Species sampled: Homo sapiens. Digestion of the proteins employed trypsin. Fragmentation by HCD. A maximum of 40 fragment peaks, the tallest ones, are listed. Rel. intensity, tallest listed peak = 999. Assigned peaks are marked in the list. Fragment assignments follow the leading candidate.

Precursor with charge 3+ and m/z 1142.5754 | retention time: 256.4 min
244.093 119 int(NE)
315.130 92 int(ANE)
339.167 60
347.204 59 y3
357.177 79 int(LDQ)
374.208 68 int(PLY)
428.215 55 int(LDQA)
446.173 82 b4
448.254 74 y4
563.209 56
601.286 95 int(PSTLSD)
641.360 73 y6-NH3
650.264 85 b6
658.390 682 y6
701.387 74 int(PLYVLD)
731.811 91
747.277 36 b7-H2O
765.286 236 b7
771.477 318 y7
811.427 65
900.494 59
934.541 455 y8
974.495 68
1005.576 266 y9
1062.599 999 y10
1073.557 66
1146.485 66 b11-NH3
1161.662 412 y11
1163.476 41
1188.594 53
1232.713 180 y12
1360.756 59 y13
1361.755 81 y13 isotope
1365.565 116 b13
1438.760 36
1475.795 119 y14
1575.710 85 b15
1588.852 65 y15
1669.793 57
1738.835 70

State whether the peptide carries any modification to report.
No.

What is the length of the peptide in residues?
It contains 32 residues.

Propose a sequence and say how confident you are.
MANEGFDPSTLSDPLYVLDQAVGAYLPLTTAR (prob. 99%)